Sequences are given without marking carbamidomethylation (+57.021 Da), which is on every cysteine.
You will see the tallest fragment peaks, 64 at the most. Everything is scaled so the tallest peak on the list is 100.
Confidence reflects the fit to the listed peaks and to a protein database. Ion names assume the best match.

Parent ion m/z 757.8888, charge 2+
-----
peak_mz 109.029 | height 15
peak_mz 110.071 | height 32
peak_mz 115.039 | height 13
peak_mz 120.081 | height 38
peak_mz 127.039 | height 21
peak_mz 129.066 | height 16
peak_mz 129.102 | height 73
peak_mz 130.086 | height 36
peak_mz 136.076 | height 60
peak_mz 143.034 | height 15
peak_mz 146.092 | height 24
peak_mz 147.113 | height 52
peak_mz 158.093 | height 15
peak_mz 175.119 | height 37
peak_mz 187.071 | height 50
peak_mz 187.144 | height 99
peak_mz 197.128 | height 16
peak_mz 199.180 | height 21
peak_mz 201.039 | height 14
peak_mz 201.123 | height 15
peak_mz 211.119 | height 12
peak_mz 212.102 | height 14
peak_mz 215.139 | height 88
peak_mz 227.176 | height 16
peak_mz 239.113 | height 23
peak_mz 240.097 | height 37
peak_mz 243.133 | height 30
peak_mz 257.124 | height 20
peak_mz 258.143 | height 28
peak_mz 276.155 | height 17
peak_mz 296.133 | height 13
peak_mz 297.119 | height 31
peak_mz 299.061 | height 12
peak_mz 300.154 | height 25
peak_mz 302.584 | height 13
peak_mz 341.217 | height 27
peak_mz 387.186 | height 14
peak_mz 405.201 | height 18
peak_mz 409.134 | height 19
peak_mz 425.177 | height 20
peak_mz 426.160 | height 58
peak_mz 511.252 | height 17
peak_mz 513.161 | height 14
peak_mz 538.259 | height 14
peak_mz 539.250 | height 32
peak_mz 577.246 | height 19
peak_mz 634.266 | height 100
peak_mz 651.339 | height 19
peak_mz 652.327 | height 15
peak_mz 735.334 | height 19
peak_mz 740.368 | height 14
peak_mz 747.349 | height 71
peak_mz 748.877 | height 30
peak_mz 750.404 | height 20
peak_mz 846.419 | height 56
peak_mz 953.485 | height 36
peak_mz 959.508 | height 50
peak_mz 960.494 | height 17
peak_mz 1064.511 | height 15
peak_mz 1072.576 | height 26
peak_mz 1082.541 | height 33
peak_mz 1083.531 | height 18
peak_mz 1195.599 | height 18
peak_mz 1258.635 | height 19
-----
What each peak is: y1 (147.113), y2 (276.155), y3 (405.201), y5 (577.246), y6 (634.266), y7 (747.349), y8 (846.419), y9 (959.508), y10 (1072.576), b2 (257.124), y1-H2O (129.102), y1-NH3 (130.086), y2-H2O (258.143), y3-H2O (387.186), b2-H2O (239.113), b2-NH3 (240.097), b3-H2O (296.133), b3-NH3 (297.119), b4-H2O (425.177), b4-NH3 (426.160), b5-H2O (538.259), b5-NH3 (539.250), b6-H2O (651.339), b6-NH3 (652.327), precursor-H2O 2+ (748.877), int(GE) (187.071), int(IL-CO) (199.180), int(EI-CO) (215.139), int(IL) (227.176), int(EI) (243.133), int(GEI) (300.154)
First choice: QQGEILVIGGDEEK
P(correct): 0.99
Monoisotopic mass: 1513.7624 Da
Error: +0.4 ppm
Share of listed intensity explained: 59%
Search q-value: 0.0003
Protein: Eukaryotic translation initiation factor 2 subunit 1 (eIF2alpha, Q8IBH7)
Location: 272-285
Species: Plasmodium falciparum
Precursor neutral mass: 1513.763 Da
Residues the ladder does not order: G3-E4, G10-D11

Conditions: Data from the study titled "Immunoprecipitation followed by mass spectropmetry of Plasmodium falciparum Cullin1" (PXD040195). Species of origin: Plasmodium falciparum 3D7. Conditions of this sample: material: parasite lysate (asexual erythrocytic stages); genotype: GFP-expressing control; treatment: GFP-Trap immunoprecipitation; time: asynchronous culture; medium: RPMI 1640-albumax with human erythrocytes; extract: GFP-Trap eluate, in-gel tryptic digest. Cleaved with trypsin. Instrument used: Q Exactive HF. Fragmentation used: HCD.